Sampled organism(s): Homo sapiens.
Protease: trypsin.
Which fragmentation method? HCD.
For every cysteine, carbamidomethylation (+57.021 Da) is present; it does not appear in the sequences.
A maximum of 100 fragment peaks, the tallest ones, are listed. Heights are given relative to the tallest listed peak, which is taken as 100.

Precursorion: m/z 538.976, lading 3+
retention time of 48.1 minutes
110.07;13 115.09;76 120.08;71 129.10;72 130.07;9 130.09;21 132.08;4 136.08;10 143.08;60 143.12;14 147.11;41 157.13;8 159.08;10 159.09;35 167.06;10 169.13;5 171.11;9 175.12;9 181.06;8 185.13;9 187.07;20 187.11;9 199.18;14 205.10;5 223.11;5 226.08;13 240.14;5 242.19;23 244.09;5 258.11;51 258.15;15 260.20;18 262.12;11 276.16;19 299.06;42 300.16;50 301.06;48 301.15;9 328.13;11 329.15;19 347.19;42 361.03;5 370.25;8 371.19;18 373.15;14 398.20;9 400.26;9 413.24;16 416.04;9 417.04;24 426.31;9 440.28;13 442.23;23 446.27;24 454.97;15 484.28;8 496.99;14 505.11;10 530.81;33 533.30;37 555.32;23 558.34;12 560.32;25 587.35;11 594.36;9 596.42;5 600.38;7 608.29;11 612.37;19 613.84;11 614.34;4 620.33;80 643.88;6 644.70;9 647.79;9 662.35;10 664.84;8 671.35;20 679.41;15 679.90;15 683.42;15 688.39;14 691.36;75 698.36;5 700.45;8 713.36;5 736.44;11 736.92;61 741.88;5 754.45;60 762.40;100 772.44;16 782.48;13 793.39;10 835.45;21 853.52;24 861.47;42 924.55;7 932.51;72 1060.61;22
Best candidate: AADALLKAVAASSVAEK
Probability correct: 99%
Elemental formula: C70H123N19O24; Calculated monoisotopic mass: 1613.8988 Da; Explained intensity: 64%; Cleavages seen: 16 of 16; Organism: Homo sapiens; Observed mass: 1613.906 Da; Order not fixed by the main ion series: none
Annotation: 115.09 a2, 129.10 y1-H2O, 130.09 y1-NH3, 143.08 b2, 143.12 int AV-CO, 147.11 y1, 157.13 int AL-CO, 159.08 int AS, 171.11 int AV, 185.13 int AL, 187.07 int AD, 187.11 int SV, 242.19 int LK, 258.11 b3, 258.15 y2-H2O, 276.16 y2, 300.16 int DAL, 329.15 b4, 347.19 y3, 370.25 int KAVA, 371.19 int ADAL, 426.31 int ALLK, 442.23 b5, 446.27 y4, 530.81 y11++, 533.30 y5, 555.32 b6, 587.35 y12++, 620.33 y6, 679.41 y14++, 683.42 b7, 691.36 y7, 736.44 b8-H2O, 736.92 y15++, 754.45 b8, 762.40 y8, 772.44 y16++, 853.52 b9, 861.47 y9, 924.55 b10, 932.51 y10, 1060.61 y11